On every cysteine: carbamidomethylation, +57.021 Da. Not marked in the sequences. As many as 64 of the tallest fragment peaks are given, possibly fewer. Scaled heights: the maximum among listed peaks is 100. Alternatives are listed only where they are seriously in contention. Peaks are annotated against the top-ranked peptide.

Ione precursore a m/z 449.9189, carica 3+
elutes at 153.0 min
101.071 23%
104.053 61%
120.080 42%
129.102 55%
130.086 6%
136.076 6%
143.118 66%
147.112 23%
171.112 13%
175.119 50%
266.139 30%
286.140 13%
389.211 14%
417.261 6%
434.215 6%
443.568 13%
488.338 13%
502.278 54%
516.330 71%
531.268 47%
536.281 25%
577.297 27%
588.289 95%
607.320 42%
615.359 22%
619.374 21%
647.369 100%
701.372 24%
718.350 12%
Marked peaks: [(101.071, "Q immonium"), (104.053, "M immonium"), (120.080, "F immonium"), (143.118, "internal LG-CO"), (171.112, "internal LG"), (175.119, "y1"), (266.139, "y4^2+"), (286.140, "y5-NH3^2+"), (417.261, "b3"), (434.215, "y3"), (516.330, "b4"), (531.268, "y4"), (588.289, "y5"), (619.374, "a5"), (647.369, "b5"), (701.372, "y6")]
Sequences that fit:
- RLFVMLGPQMR, 99%
PTMs: none | Chemical formula: C60H102N18O13S2 | Monoisotopic mass: 1346.7315 Da | Precursor mass error: +2.5 ppm | Matched intensity: 68% | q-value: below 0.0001 | Source protein: Universal stress protein family (PP_3156, Q88I45) | Protein positions: 6-16
Looks chimeric with: TRPFLQAFVDR, 3+, precursor 450.58. Ions: y3 389.211, b4 502.278, y4 536.281, y5 607.320, b5 615.359

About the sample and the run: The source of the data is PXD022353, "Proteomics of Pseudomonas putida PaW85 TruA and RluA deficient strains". The sample under study is from Pseudomonas putida KT2440. Sample details: strain: PaW85 (KT2440 isogenic); material: whole cells; genotype: wild type; medium: M9 glucose + casamino acids; time: mid-log phase. Enzyme used for proteolysis: trypsin. Recorded on LTQ Orbitrap XL.